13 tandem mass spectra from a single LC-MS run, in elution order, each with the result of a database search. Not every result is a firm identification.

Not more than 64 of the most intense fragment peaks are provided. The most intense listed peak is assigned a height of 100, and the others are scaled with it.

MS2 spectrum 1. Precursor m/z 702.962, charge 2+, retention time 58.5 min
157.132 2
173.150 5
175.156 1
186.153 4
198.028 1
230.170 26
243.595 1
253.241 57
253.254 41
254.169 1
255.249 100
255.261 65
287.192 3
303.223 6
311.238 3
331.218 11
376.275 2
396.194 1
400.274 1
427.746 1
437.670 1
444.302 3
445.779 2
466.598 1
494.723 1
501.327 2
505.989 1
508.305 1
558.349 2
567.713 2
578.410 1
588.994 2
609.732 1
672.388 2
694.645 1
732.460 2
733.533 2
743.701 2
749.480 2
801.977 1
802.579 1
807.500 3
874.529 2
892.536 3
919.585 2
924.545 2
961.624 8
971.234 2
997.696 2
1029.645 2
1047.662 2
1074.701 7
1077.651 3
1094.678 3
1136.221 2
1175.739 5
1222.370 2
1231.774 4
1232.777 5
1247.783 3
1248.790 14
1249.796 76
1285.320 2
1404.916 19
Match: [TMT6plex]-TLGGNK[TMT6plex]K[TMT6plex], 85%
Peak identities:
* 230.170 = tag ion
* 303.223 = a1
* 331.218 = b1
* 376.275 = y1
* 444.302 = b2
* 501.327 = b3
* 558.349 = b4
* 672.388 = b5
* 733.533 = y2
* 961.624 = y5
* 1029.645 = b6
* 1074.701 = y6
* 1404.916 = precursor

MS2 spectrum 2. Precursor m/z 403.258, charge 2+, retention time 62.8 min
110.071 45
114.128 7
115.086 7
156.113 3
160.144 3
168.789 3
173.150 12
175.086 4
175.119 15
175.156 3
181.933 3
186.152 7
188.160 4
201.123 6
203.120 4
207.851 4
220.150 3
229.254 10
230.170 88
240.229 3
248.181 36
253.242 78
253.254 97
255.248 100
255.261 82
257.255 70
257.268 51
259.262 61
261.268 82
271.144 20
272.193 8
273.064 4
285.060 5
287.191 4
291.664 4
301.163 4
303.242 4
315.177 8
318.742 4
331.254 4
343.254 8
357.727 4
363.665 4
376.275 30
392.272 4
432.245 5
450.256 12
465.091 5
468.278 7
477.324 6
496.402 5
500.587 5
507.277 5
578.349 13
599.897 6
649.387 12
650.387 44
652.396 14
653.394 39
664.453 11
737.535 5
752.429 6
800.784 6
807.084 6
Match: unassigned

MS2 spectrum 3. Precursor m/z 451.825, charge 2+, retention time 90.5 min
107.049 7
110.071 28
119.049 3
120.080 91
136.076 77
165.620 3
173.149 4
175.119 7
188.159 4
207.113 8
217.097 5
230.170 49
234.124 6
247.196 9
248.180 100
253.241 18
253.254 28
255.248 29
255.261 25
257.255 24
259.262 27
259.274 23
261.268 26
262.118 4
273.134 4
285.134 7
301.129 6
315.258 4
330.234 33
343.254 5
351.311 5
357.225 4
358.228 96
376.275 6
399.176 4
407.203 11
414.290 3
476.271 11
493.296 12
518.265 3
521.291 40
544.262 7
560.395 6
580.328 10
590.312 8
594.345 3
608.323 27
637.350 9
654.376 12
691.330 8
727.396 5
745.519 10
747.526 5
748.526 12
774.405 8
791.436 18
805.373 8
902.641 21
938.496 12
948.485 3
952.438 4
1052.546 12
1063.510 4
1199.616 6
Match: unassigned

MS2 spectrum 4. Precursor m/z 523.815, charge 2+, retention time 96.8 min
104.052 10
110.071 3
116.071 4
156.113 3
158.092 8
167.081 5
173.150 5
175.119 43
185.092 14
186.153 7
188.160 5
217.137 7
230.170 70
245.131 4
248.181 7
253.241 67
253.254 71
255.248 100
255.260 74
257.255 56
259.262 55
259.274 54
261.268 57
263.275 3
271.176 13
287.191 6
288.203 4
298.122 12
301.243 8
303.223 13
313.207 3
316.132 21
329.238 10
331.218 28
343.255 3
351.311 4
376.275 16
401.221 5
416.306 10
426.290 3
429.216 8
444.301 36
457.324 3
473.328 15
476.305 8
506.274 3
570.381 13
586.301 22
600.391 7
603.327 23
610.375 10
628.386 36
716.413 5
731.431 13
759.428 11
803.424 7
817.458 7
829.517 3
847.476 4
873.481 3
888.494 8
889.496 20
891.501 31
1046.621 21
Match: [TMT6plex]-TIPSMIR, 90%
Peak identities:
* 104.052 = immonium M
* 158.092 = y1-NH3
* 175.119 = y1
* 230.170 = tag ion
* 245.131 = y4-NH3(2+)
* 271.176 = y2-NH3
* 288.203 = y2
* 298.122 = int PSM-H2O
* 303.223 = a1
* 316.132 = int PSM
* 331.218 = b1
* 416.306 = a2
* 426.290 = b2-H2O
* 429.216 = int IPSM
* 444.301 = b2
* 506.274 = y4
* 586.301 = y5-NH3
* 600.391 = a4
* 603.327 = y5
* 610.375 = b4-H2O
* 628.386 = b4
* 716.413 = y6
* 731.431 = a5
* 759.428 = b5
* 1046.621 = precursor

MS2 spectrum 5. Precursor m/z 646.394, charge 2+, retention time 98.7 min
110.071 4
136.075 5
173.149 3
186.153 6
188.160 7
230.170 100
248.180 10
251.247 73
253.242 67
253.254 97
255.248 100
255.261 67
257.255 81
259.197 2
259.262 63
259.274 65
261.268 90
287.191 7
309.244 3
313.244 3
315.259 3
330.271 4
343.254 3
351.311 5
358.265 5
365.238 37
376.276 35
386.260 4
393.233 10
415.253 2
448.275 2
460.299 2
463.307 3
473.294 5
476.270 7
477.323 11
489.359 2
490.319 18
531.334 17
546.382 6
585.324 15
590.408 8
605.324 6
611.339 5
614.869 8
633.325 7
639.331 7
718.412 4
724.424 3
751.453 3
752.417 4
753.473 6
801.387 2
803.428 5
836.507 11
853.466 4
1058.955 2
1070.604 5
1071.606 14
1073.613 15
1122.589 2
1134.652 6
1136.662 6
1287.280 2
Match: [TMT6plex]-GVSC[Carbamidomethyl]IGLK[TMT6plex], 90%
Peak identities:
* 230.170 = tag ion
* 259.197 = a1
* 287.191 = b1
* 358.265 = a2
* 376.276 = y1
* 386.260 = b2
* 473.294 = b3
* 489.359 = y2
* 546.382 = y3
* 605.324 = a4
* 633.325 = b4
* 803.428 = b6

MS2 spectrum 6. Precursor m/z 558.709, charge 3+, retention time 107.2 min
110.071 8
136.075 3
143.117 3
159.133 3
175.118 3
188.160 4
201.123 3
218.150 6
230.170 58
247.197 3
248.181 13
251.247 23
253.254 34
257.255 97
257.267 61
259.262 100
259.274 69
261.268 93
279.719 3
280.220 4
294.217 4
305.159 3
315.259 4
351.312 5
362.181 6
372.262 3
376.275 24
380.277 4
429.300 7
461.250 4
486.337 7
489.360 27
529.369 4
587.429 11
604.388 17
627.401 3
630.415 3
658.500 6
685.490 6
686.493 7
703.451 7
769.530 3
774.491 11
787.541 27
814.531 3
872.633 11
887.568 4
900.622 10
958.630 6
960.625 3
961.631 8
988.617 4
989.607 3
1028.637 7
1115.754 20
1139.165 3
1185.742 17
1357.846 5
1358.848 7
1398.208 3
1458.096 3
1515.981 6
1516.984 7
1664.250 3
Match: [TMT6plex]-VK[TMT6plex]TLLGDLK[TMT6plex], 85%
Peak identities:
* 230.170 = tag ion
* 376.275 = y1
* 489.360 = y2
* 604.388 = y3
* 658.500 = a2
* 686.493 = b2
* 769.530 = b3-H2O
* 774.491 = y5
* 787.541 = b3
* 872.633 = a4
* 887.568 = y6
* 900.622 = b4
* 988.617 = y7
* 1185.742 = b7

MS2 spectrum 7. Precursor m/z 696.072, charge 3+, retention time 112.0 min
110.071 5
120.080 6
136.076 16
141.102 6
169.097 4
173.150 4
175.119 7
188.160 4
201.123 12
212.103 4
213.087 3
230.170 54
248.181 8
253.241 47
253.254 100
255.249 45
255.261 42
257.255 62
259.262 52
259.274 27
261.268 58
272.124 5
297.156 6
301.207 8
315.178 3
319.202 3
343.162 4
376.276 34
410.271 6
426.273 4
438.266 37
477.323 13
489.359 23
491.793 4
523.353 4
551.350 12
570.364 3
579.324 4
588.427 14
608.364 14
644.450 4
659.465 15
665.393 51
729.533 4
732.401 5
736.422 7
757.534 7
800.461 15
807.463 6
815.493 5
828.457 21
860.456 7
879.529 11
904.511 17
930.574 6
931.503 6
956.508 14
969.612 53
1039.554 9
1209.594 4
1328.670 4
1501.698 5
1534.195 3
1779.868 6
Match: unassigned
Some peaks fit a peptide that may have been co-isolated: [TMT6plex]-GK[TMT6plex]LPDLTPAQMTK[TMT6plex], 3+, precursor 696.42. Ions: y1 376.276, y2 477.323, y3 608.364, b2 644.450, y4 736.422, b3 757.534, y5 807.463, y6 904.511, b5 969.612

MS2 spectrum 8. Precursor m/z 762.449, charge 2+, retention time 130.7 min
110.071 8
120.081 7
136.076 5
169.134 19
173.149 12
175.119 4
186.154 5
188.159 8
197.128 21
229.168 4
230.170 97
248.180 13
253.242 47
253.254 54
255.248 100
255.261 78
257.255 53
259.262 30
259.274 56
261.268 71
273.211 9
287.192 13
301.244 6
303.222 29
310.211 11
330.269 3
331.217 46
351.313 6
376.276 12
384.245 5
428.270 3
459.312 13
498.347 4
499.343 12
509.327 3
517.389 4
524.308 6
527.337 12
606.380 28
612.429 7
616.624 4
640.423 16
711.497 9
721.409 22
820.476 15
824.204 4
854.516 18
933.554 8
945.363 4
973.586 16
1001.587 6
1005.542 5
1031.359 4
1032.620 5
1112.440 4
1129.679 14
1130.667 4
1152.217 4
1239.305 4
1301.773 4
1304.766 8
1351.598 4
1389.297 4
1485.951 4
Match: [TMT6plex]-TPVLVDFM[Oxidation]K[TMT6plex], 90%
Peak identities:
* 120.081 = immonium F
* 230.170 = tag ion
* 303.222 = a1
* 331.217 = b1
* 376.276 = y1
* 428.270 = b2
* 459.312 = y2-CH4SO
* 499.343 = a3
* 509.327 = b3-H2O
* 527.337 = b3
* 606.380 = y3-CH4SO
* 612.429 = a4
* 640.423 = b4
* 721.409 = y4-CH4SO
* 820.476 = y5-CH4SO
* 854.516 = b6
* 933.554 = y6-CH4SO
* 973.586 = a7
* 1001.587 = b7
* 1129.679 = y8-CH4SO

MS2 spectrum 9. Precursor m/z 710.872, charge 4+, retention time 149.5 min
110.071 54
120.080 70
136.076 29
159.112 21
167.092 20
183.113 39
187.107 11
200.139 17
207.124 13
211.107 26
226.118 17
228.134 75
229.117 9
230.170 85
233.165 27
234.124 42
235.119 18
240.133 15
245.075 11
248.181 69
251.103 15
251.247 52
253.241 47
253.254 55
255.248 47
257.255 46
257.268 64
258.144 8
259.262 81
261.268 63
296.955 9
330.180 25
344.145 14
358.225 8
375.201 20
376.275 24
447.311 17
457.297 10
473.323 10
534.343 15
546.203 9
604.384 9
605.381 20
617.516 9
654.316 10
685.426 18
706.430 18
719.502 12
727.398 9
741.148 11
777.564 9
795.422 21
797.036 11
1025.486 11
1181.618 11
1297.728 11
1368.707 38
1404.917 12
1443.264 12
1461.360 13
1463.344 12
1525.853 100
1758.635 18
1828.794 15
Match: [TMT6plex]-LNFLGSVEDYIPHM[Oxidation]SWTASAK[TMT6plex], 90%
Peak identities:
* 110.071 = immonium H
* 120.080 = immonium F
* 136.076 = immonium Y
* 230.170 = tag ion
* 376.275 = y1
* 447.311 = y2
* 457.297 = b2
* 534.343 = y3
* 605.381 = y4
* 706.430 = y5
* 1025.486 = y16-NH3(2+)

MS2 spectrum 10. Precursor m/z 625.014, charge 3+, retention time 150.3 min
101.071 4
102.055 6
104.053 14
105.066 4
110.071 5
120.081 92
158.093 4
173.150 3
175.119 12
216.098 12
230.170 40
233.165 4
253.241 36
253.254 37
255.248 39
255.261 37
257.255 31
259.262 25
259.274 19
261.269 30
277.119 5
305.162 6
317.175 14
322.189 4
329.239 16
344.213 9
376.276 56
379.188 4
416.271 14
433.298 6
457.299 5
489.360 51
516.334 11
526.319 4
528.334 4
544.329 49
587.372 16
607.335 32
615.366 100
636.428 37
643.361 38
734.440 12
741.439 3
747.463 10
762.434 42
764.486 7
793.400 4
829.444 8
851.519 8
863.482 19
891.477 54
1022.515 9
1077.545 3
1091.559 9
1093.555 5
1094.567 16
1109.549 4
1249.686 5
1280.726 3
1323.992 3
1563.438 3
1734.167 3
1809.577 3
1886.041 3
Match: [TMT6plex]-VSQAFEMSQFIK[TMT6plex], 99%
Peak identities:
* 101.071 = immonium Q
* 102.055 = immonium E
* 104.053 = immonium M
* 120.081 = immonium F
* 216.098 = int SQ
* 230.170 = tag ion
* 277.119 = int FE
* 329.239 = b1
* 376.276 = y1
* 416.271 = b2
* 489.360 = y2
* 516.334 = a3
* 526.319 = b3-H2O
* 544.329 = b3
* 587.372 = a4
* 615.366 = b4
* 636.428 = y3
* 734.440 = a5
* 747.463 = y4-NH3
* 762.434 = b5
* 764.486 = y4
* 851.519 = y5
* 863.482 = a6
* 891.477 = b6
* 1022.515 = b7
* 1094.567 = y7-NH3
* 1109.549 = b8

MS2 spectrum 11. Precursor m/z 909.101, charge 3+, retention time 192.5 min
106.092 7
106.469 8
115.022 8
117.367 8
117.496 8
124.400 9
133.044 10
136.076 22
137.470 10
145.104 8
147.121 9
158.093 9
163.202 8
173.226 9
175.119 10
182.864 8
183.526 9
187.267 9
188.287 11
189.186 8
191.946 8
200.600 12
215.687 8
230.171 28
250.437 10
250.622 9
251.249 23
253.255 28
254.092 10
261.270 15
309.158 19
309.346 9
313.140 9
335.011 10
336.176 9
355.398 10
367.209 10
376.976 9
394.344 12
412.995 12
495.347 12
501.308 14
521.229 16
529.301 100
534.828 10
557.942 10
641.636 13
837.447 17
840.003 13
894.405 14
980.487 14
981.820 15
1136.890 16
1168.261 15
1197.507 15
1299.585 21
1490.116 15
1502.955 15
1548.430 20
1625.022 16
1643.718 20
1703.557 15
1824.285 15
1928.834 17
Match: [TMT6plex]-MPAPPNC[Carbamidomethyl]SQTLYEIMLEC[Carbamidomethyl]WR, 85%
Peak identities:
* 133.044 = immonium C(cam)
* 136.076 = immonium Y
* 158.093 = y1-NH3
* 175.119 = y1
* 230.171 = tag ion
* 309.158 = int PPN
* 501.308 = a3
* 521.229 = y3
* 529.301 = b3
* 837.447 = b6
* 894.405 = y6
* 1299.585 = y9

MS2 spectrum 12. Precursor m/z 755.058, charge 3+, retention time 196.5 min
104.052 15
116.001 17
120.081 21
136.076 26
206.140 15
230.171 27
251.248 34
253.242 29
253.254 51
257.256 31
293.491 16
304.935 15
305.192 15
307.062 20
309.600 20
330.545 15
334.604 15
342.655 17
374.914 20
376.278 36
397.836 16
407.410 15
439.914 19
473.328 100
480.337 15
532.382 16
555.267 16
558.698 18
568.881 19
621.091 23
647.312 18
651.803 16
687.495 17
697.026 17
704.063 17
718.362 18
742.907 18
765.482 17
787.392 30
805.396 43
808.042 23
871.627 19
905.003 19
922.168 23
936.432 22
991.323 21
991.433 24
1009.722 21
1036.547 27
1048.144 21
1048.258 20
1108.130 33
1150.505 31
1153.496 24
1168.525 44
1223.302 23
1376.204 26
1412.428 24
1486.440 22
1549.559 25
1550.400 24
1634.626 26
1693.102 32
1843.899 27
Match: [TMT6plex]-IDEMSMMTYLAQFPK[TMT6plex], 85%
Peak identities:
* 104.052 = immonium M
* 120.081 = immonium F
* 136.076 = immonium Y
* 230.171 = tag ion
* 376.278 = y1
* 473.328 = y2
* 718.362 = b4
* 787.392 = b5-H2O
* 805.396 = b5
* 936.432 = b6
* 1150.505 = b8-H2O
* 1168.525 = b8

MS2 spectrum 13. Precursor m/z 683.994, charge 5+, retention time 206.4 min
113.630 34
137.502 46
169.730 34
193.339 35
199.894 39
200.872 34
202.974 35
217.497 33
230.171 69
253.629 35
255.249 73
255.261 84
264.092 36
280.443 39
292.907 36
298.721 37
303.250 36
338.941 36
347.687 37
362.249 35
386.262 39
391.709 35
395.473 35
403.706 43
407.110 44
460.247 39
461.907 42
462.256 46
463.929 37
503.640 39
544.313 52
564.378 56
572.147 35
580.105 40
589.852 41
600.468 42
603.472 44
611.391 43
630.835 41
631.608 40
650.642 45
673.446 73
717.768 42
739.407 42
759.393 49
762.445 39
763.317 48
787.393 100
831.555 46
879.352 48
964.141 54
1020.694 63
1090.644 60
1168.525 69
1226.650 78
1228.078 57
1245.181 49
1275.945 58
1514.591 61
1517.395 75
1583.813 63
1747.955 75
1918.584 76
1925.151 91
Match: no peptide assigned

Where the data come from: This sample is of Mytilus galloprovincialis origin. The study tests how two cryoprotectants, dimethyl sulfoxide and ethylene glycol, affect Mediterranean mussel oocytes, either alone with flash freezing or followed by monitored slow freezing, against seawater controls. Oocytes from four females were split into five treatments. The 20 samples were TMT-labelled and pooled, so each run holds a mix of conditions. Digestion of the proteins employed trypsin. The mass spectrometer was LTQ Orbitrap Elite.